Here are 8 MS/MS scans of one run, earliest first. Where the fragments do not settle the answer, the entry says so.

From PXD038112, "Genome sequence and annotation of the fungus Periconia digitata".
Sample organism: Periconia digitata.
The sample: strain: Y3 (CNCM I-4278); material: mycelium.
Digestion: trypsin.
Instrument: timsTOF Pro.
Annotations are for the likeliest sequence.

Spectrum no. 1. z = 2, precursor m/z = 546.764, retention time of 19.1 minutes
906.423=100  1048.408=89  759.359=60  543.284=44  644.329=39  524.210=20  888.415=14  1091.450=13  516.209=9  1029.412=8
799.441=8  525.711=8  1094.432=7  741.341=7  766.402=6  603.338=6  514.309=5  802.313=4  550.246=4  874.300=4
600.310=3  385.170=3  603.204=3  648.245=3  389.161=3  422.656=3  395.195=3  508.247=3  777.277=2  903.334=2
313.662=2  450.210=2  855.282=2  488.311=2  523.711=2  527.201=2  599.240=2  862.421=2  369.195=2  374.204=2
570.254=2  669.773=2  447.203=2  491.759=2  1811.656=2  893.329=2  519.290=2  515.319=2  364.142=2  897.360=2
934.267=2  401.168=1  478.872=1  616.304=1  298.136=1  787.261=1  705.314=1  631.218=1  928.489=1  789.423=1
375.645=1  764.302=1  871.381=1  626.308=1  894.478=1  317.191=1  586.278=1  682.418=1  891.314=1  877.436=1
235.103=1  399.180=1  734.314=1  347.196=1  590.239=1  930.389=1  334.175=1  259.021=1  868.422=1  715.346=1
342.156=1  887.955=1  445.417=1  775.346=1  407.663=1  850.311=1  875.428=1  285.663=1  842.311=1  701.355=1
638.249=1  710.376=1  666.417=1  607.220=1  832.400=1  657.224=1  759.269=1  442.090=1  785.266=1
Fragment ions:
ion	m/z
y3	317.191
y5	543.284
y6	644.329
y7	759.359
y8	906.423
b3	334.175
b5	550.246
y6-H2O++	313.662
y7-H2O	741.341
y8-H2O	888.415
internal PEA	298.136
Suggested sequence: SVFDTPEAAR
Assignment confidence: 0.99
Monoisotopic mass: 1091.5247 Da
Intensity explained: 47%
Measured neutral mass: 1091.513 Da

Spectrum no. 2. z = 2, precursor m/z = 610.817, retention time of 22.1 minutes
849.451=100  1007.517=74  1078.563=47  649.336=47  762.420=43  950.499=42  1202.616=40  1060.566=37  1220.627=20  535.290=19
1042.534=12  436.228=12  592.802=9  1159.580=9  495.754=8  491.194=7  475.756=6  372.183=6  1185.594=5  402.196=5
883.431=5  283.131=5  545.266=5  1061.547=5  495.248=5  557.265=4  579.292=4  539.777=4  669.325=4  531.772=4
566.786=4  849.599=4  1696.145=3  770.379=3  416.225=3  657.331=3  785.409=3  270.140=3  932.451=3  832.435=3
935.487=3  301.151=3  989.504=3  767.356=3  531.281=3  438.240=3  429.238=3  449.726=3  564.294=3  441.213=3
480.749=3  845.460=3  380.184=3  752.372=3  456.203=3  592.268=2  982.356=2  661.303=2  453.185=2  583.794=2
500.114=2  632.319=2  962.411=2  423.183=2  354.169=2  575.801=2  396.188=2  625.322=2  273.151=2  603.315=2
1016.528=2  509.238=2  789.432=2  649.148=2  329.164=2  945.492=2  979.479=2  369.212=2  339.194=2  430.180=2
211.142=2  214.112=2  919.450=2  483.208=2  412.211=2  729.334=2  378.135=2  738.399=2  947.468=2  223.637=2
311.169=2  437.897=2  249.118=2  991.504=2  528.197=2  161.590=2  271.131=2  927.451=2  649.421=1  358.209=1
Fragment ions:
ion	m/z
y3	436.228
y4	535.290
y5	649.336
y6	762.420
y7	849.451
y8	950.499
y8++	475.756
y9	1007.517
y10	1078.563
y10++	539.777
b5	372.183
b9	785.409
y5-NH3	632.319
y7-NH3	832.435
y7-H2O++	416.225
y9-H2O	989.504
y9-NH3++	495.754
y11-NH3++	566.786
b5-H2O	354.169
b6-H2O	441.213
b8-NH3	669.325
precursor	1220.627
internal AAGT	301.151
Suggested sequence: AAAGTSLNVNFR
Assignment confidence: 0.99
Monoisotopic mass: 1219.6309 Da
Intensity explained: 61%
Measured neutral mass: 1219.619 Da

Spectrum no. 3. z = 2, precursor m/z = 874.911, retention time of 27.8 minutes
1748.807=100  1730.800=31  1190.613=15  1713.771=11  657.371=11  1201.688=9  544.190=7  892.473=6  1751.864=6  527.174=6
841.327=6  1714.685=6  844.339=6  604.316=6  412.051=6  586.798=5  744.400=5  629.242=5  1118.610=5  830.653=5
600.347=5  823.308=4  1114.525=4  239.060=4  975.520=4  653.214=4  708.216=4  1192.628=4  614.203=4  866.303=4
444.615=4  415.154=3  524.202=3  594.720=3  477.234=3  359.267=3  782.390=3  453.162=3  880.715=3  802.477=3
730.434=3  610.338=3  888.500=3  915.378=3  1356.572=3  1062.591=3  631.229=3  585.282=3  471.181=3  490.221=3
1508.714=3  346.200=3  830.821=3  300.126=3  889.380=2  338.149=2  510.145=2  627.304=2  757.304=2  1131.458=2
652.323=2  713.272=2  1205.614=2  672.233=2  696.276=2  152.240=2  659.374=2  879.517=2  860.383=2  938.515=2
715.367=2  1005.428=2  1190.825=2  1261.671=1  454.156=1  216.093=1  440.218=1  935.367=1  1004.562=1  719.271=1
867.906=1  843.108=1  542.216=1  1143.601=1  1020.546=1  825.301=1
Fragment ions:
ion	m/z
y6	600.347
y7	657.371
y8	744.400
y10	1004.562
y12	1118.610
y13	1205.614
b3	300.126
b4	415.154
b5	544.190
b6	631.229
b10	1005.428
b5-NH3	527.174
b6-NH3	614.203
b9-NH3	841.327
b12-H2O	1131.458
Suggested sequence: QNGDESGGLFSGPGGTLR
Assignment confidence: 0.90
Monoisotopic mass: 1747.8125 Da
Intensity explained: 15%
Measured neutral mass: 1747.807 Da

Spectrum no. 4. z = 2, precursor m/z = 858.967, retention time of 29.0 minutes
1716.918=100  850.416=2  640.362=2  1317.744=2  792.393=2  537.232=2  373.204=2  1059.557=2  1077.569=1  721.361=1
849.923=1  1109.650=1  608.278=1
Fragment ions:
ion	m/z
y3	373.204
y6	640.362
y11	1109.650
y13	1317.744
b5	537.232
b6	608.278
b7	721.361
b8	792.393
b11	1077.569
b11-H2O	1059.557
precursor	1716.918
Suggested sequence: GNEVHALAATLPGIPEK
Assignment confidence: 0.90
Monoisotopic mass: 1715.9206 Da
Intensity explained: 97%
Measured neutral mass: 1715.919 Da

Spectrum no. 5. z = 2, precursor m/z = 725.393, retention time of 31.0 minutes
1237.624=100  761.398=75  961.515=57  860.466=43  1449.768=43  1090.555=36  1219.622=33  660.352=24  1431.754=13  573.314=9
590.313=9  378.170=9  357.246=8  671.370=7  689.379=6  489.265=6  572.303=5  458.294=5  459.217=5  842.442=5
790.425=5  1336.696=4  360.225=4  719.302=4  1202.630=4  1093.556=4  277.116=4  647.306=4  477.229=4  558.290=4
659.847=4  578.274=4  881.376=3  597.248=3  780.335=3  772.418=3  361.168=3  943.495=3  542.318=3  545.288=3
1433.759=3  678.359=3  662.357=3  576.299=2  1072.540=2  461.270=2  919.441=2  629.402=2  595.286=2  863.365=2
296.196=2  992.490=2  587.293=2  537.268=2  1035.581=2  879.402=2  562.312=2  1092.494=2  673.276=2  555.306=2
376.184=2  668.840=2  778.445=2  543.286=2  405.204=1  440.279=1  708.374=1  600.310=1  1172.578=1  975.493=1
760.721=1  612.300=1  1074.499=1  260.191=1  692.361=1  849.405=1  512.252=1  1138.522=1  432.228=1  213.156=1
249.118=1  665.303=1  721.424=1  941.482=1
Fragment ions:
ion	m/z
y2	260.191
y3	357.246
y4	458.294
y5	573.314
y6	660.352
y7	761.398
y8	860.466
y9	961.515
y10	1090.555
y11	1237.624
y12	1336.696
y12++	668.840
b2	213.156
b3	360.225
b4	489.265
b5	590.313
b6	689.379
b7	790.425
b9	992.490
y4-H2O	440.279
y5-H2O	555.306
y8-H2O	842.442
y9-H2O	943.495
y10-H2O	1072.540
y10-NH3++	537.268
y11-H2O	1219.622
y12-H2O++	659.847
b5-H2O	572.303
b6-H2O	671.370
b7-H2O	772.418
b11-H2O	1172.578
a4	461.270
precursor	1449.768
internal FE	277.116
internal VFE	376.184
internal VFET	477.229
Suggested sequence: IVFETVTSDTPLK
Assignment confidence: 0.99
Monoisotopic mass: 1448.7763 Da
Intensity explained: 81%
Measured neutral mass: 1448.771 Da

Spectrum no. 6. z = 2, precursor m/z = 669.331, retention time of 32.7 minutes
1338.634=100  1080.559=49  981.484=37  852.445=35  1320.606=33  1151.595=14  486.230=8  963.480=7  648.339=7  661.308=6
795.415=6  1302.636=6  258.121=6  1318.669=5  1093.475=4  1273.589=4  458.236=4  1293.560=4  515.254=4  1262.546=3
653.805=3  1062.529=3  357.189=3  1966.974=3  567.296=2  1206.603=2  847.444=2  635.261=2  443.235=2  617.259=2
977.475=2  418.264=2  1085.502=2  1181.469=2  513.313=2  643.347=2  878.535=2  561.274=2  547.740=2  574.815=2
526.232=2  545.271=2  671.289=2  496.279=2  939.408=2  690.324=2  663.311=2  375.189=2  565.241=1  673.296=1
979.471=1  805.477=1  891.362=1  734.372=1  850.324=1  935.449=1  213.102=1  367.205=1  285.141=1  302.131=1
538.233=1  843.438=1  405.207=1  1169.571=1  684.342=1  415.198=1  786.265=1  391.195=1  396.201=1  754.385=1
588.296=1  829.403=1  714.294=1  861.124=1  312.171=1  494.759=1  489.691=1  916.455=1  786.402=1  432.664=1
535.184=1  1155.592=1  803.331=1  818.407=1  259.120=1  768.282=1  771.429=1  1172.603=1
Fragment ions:
ion	m/z
y4	418.264
y7	795.415
y8	852.445
y9	981.484
y10	1080.559
y11	1151.595
b2	258.121
b3	357.189
b4	486.230
b6	690.324
y9-H2O	963.480
y10-H2O	1062.529
y11-H2O++	567.296
a4	458.236
internal TEA	302.131
Suggested sequence: WAVEGFTEAISK
Assignment confidence: 0.99
Monoisotopic mass: 1336.6663 Da
Intensity explained: 40%
Measured neutral mass: 1336.647 Da

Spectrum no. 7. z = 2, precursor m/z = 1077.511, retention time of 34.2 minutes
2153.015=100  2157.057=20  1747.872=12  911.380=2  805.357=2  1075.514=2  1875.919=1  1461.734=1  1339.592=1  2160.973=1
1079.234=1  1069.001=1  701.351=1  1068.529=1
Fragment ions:
ion	m/z
y17	1747.872
precursor-H2O++	1068.529
precursor-NH3++	1069.001
Suggested sequence: NYEPTGAADESSTIVLSFPR
Assignment confidence: 0.60
Measured neutral mass: 2153.007 Da

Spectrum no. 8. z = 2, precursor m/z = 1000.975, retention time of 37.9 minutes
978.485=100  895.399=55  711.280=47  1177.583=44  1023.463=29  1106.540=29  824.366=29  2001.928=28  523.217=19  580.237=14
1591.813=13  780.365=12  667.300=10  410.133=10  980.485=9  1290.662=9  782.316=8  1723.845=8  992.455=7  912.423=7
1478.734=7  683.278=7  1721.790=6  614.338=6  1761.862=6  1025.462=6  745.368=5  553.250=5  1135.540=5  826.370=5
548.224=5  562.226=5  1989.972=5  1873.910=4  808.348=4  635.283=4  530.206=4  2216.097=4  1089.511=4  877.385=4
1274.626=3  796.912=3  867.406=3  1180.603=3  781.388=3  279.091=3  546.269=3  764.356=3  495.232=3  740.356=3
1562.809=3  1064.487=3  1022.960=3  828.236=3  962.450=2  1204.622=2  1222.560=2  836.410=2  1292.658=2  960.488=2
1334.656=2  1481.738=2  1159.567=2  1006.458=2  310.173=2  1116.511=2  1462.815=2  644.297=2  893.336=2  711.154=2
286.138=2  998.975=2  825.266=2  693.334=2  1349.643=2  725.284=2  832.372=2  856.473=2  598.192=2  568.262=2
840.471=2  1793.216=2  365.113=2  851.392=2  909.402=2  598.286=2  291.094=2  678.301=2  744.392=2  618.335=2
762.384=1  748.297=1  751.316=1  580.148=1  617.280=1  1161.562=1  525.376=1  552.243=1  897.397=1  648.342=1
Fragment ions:
ion	m/z
y2	310.173
y5	553.250
y6	667.300
y9	978.485
y10	1106.540
y11	1177.583
y12	1290.662
y14	1478.734
y15	1591.813
b2	279.091
b3	410.133
b4	523.217
b5	580.237
b6	711.280
b7	824.366
b8	895.399
b9	1023.463
b12	1334.656
y7-H2O	762.384
y9-H2O	960.488
y10-NH3	1089.511
y11-H2O	1159.567
b5-H2O	562.226
b8-H2O	877.385
a5	552.243
a8	867.406
precursor-NH3++	992.455
Suggested sequence: DYMLGMLAQPTLNGDAYK
Assignment confidence: 0.99
Monoisotopic mass: 1999.9383 Da
Intensity explained: 64%
Measured neutral mass: 1999.935 Da